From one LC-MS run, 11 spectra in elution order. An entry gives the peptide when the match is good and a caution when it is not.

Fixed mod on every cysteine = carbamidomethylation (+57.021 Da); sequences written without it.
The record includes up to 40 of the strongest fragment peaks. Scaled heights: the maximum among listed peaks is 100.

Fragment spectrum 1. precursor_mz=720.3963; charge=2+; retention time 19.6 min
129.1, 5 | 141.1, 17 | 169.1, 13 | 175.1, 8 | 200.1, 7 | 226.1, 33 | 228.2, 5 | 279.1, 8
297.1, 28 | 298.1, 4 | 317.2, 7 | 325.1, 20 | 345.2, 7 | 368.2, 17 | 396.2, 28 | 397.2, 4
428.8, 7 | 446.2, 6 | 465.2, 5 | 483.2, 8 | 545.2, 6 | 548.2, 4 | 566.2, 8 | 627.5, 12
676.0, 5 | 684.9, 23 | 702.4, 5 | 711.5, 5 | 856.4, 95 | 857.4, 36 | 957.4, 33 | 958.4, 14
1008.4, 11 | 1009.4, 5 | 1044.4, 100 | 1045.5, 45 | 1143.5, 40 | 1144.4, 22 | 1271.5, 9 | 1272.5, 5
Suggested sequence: [-17.0265]-QLADATAKLVEAAR [0.90]
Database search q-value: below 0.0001
Marked peaks:
* 175.1 = y1 +R
* 317.2 = y3 +AA
* 446.2 = y4 +E
* 545.2 = y5 +V
* 857.4 = y8 +AKL
* 228.2 = y2-H2O
* 279.1 = b3-NH3
* 465.2 = b5-NH3
* 566.2 = b6-NH3
* 711.5 = prec-H2O^2

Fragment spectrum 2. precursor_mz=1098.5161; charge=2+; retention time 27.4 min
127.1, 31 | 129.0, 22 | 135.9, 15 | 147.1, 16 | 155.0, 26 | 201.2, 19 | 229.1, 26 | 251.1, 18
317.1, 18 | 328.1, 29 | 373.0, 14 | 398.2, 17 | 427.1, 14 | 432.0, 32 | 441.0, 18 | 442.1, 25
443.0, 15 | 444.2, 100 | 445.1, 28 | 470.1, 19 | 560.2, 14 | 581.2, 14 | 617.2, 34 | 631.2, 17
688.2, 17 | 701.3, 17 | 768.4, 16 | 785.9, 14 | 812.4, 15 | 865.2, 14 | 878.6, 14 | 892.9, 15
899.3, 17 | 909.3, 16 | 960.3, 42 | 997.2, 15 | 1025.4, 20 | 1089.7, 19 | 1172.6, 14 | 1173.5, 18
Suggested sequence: GPPFAFVEFEDARDADDAVK [0.90]
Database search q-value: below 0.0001
Marked peaks:
* 147.1 = y1 +K
* 317.1 = y3 +AV
* 432.0 = y4 +D
* 960.3 = y9
* 899.3 = y16^2
* 155.0 = b2 +GP
* 470.1 = b5 +PFA
* 617.2 = b6 +F
* 1025.4 = b19^2
* 129.0 = y1-H2O
* 229.1 = y2-NH3
* 127.1 = a2
* 442.1 = a5
* 1089.7 = prec-H2O^2

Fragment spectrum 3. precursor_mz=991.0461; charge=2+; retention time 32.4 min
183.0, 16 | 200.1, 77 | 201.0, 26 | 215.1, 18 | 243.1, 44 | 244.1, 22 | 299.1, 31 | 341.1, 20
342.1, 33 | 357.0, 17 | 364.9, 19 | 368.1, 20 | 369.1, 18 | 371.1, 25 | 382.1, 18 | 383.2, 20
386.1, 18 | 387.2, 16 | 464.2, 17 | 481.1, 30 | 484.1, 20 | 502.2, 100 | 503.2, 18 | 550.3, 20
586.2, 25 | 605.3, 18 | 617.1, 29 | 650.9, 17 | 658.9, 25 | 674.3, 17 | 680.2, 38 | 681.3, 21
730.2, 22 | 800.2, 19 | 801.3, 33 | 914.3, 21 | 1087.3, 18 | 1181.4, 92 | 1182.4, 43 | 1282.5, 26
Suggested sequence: AQVSLSLTPAVLALDPEEK [0.99]
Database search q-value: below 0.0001
Marked peaks:
* 502.2 = y4
* 617.1 = y5 +D
* 730.2 = y6 +L
* 801.3 = y7 +A
* 914.3 = y8 +L
* 1181.4 = y11 +PAV
* 1282.5 = y12 +T
* 200.1 = b2 +AQ
* 299.1 = b3 +V
* 386.1 = b4 +S
* 586.2 = b6 +LS
* 800.2 = b8 +LT
* 484.1 = y4-H2O
* 183.0 = b2-NH3
* 368.1 = b4-H2O
* 481.1 = b5-H2O
* 503.2 = y4 iso1
* 1182.4 = y11 iso1

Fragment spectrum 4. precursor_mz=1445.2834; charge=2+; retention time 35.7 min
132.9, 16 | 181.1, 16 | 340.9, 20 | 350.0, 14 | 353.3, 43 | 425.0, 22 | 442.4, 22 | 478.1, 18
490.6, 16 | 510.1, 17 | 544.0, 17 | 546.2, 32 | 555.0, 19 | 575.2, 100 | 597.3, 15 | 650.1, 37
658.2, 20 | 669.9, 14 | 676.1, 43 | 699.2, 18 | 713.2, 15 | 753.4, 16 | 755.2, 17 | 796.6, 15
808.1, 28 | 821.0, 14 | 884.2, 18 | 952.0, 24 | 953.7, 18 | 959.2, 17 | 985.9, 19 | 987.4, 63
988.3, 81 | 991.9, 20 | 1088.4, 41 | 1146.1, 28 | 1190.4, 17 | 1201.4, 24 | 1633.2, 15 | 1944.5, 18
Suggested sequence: NLILGNFETGQSVLTLTTPTLTPTTTR [0.90]
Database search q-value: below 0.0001
Marked peaks:
* 478.1 = y4
* 575.2 = y5 +P
* 676.1 = y6 +T
* 987.4 = y9 +PTL
* 1088.4 = y10 +T
* 1190.4 = y22^2
* 340.9 = b3 +NLI
* 658.2 = y6-H2O
* 985.9 = y19-H2O^2
* 755.2 = b7-NH3
* 884.2 = b8-NH3
* 597.3 = a6

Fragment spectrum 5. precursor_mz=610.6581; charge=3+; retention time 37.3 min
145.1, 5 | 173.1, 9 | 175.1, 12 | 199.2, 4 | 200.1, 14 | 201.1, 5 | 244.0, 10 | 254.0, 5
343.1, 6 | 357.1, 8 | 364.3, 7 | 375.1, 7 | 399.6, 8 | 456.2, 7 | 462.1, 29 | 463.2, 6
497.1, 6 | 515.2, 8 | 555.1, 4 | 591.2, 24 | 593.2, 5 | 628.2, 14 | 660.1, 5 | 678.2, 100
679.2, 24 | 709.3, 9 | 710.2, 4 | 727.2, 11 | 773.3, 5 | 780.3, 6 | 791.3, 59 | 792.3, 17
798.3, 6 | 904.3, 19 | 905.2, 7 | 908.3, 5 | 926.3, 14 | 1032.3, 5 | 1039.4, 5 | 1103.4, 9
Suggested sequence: ATVDQIVAQILSESAER [0.99]
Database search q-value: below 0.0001
Marked peaks:
* 175.1 = y1 +R
* 375.1 = y3 +AE
* 462.1 = y4 +S
* 591.2 = y5 +E
* 678.2 = y6 +S
* 791.3 = y7 +L
* 904.3 = y8 +I
* 1032.3 = y9 +Q
* 1103.4 = y10 +A
* 173.1 = b2 +AT
* 515.2 = b5 +VDQ
* 628.2 = b6 +I
* 727.2 = b7 +V
* 798.3 = b8 +A
* 399.6 = b8^2
* 926.3 = b9 +Q
* 1039.4 = b10 +I
* 357.1 = y3-H2O
* 660.1 = y6-H2O
* 773.3 = y7-H2O
* 254.0 = b3-H2O
* 497.1 = b5-H2O
* 709.3 = b7-H2O
* 908.3 = b9-H2O
* 145.1 = a2
* 244.0 = a3
* 463.2 = y4 iso1
* 679.2 = y6 iso1
* 792.3 = y7 iso1
* 905.2 = y8 iso1

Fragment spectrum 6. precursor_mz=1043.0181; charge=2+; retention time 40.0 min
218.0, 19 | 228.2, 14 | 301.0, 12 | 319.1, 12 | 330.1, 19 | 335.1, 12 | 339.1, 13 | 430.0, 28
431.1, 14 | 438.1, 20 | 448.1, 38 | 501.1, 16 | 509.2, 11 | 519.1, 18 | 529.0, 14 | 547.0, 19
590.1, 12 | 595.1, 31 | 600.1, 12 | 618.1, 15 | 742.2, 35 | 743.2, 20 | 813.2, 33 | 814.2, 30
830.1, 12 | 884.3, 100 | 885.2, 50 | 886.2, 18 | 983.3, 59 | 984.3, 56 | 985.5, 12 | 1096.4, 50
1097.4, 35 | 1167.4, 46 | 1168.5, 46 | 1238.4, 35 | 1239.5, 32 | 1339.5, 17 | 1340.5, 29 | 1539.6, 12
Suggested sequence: GCTEVAQTAALVAAFFICR [0.98]
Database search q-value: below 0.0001
Marked peaks:
* 335.1 = y2 +CR
* 448.1 = y3 +I
* 595.1 = y4 +F
* 742.2 = y5 +F
* 813.2 = y6 +A
* 884.3 = y7 +A
* 983.3 = y8 +V
* 1096.4 = y9 +L
* 1167.4 = y10 +A
* 1238.4 = y11 +A
* 1339.5 = y12 +T
* 218.0 = b2 +GC
* 319.1 = b3 +T
* 547.0 = b5 +EV
* 618.1 = b6 +A
* 301.0 = b3-H2O
* 529.0 = b5-H2O
* 600.1 = b6-H2O
* 830.1 = b8-NH3
* 519.1 = a5
* 590.1 = a6
* 430.0 = b4-H2O or y3-H2O
* 743.2 = y5 iso1
* 885.2 = y7 iso1
* 1097.4 = y9 iso1
* 1239.5 = y11 iso1

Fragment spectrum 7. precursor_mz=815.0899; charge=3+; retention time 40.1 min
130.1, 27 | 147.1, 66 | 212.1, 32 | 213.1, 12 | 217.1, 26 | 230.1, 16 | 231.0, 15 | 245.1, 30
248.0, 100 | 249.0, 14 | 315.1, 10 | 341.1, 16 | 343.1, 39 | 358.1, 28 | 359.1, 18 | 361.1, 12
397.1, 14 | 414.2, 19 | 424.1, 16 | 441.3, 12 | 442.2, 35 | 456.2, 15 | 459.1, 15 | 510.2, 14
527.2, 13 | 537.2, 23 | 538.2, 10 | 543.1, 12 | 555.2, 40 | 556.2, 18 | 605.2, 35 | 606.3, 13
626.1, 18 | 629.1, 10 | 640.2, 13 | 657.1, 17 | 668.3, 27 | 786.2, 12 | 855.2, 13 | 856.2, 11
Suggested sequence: GTALVLICPQDGVESIANPFITQ [0.90]
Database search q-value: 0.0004
Marked peaks:
* 147.1 = y1 +Q
* 248.0 = y2 +T
* 361.1 = y3 +I
* 605.2 = y5 +PF
* 230.1 = b3 +GTA
* 343.1 = b4 +L
* 442.2 = b5 +V
* 555.2 = b6 +L
* 668.3 = b7 +I
* 212.1 = b3-H2O
* 537.2 = b6-H2O
* 315.1 = a4
* 414.2 = a5
* 538.2 = b6-H2O iso1
* 556.2 = b6 iso1
* 606.3 = y5 iso1

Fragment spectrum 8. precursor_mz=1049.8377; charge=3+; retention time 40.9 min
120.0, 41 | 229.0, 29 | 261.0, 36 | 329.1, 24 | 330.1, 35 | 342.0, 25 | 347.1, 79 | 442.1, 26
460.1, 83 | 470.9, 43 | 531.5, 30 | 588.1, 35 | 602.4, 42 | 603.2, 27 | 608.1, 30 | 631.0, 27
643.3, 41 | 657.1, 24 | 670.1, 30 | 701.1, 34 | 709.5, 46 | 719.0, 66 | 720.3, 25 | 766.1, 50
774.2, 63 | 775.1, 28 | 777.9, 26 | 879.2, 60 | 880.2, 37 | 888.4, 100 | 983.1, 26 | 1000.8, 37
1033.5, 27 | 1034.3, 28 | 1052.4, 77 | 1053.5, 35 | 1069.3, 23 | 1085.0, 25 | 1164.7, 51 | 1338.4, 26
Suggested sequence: MQSLQMCPEDESIIFSSLYNTAAALTVK [0.90]
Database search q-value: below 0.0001
Marked peaks:
* 347.1 = y3 +TVK
* 531.5 = y5 +AL
* 602.4 = y6 +A
* 774.2 = y8 +TA
* 888.4 = y9 +N
* 1164.7 = y11 +LY
* 1338.4 = y13 +SS
* 670.1 = y13^2
* 588.1 = b5
* 879.2 = b7 +MC
* 229.0 = y2-NH3
* 1033.5 = y10-H2O
* 1034.3 = y10-NH3
* 329.1 = y3-H2O or b3-H2O
* 330.1 = b3-NH3 or y3-NH3
* 442.1 = b4-H2O or y4-H2O
* 460.1 = y4 or b4
* 719.0 = b6 or b12^2
* 120.0 = immonium F
* 775.1 = y8 iso1
* 880.2 = b7 iso1

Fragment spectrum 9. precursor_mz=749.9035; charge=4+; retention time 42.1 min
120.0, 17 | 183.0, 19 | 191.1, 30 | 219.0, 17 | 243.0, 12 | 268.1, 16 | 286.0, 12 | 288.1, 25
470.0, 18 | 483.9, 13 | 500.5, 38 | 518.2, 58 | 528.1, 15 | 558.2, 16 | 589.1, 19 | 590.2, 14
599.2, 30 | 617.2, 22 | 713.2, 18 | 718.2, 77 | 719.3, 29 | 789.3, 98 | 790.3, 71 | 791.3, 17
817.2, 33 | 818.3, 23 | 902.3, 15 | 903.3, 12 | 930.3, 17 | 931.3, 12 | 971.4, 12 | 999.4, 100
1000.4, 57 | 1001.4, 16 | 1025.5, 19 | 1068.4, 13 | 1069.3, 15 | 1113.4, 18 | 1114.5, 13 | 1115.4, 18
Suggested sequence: AFADALEVIPSTLAENAGLNPIATVTELR [0.90]
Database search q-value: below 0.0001
Marked peaks:
* 288.1 = y2 +LR
* 518.2 = y4 +TE
* 617.2 = y5 +V
* 789.3 = y7 +AT
* 902.3 = y8 +I
* 999.4 = y9 +P
* 500.5 = y9^2
* 1113.4 = y10 +N
* 219.0 = b2 +AF
* 589.1 = b6
* 817.2 = b8 +EV
* 930.3 = b9 +I
* 599.2 = y5-H2O
* 191.1 = a2
* 718.2 = y6 or b7
* 120.0 = immonium F
* 931.3 = b9 iso1
* 1000.4 = y9 iso1

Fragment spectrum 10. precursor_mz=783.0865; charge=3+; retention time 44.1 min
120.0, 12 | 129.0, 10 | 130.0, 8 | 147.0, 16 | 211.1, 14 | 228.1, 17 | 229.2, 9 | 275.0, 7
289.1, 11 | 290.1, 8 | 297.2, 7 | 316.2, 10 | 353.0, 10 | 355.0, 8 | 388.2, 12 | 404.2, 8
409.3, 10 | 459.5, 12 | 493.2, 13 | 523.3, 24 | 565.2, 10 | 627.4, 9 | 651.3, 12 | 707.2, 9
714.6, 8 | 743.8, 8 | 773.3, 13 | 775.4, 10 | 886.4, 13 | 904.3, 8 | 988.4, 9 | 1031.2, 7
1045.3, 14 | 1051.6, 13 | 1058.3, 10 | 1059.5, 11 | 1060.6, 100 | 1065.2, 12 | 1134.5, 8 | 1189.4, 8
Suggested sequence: QLM[+15.9949]NPM[+15.9949]AVAGLMATLVSLLDVK [0.80]; QLMNPM[+15.9949]AVAGLM[+15.9949]ATLVSLLDVK [0.05]
The site of the modification is ambiguous.
Marked peaks (first sequence):
* 147.0 = y1 +K
* 773.3 = y7
* 886.4 = y8 +L
* 1058.3 = y10 +AT
* 1189.4 = y11 +M
* 988.4 = b9
* 1045.3 = b10 +G
* 523.3 = b10^2
* 1051.6 = b20^2
* 129.0 = y1-H2O
* 228.1 = y2-H2O
* 707.2 = y14-NH3^2 or y14-H2O^2

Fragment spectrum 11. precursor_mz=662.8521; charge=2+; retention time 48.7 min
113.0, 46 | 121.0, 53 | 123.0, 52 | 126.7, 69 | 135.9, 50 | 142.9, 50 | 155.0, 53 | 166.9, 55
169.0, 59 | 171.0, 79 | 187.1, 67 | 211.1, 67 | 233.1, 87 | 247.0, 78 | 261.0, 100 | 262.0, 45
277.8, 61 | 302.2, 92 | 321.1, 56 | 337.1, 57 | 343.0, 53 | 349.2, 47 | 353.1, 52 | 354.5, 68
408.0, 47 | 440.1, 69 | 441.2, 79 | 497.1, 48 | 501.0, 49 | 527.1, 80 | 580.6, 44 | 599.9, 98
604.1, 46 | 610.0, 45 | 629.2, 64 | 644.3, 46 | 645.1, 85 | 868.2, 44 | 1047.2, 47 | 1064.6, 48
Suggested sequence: IFVPEQAVYMK [0.90]
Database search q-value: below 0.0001
Marked peaks:
* 441.2 = y3 +YMK
* 868.2 = y7
* 1064.6 = y9 +VP
* 261.0 = b2 +IF
* 233.1 = a2
* 135.9 = immonium Y

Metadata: Species listed for the study: Drosophila melanogaster and Homo sapiens. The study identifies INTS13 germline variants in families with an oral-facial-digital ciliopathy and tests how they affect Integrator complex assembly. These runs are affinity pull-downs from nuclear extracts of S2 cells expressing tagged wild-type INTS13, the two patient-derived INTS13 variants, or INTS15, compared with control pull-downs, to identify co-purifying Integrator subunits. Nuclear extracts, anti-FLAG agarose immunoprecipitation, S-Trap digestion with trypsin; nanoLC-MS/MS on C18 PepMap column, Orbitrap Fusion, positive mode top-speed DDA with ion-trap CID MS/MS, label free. Proteins were subjected to digestion with trypsin. The measurements were made on Orbitrap Fusion. Expect fragment mass errors of up to 0.5 m/z.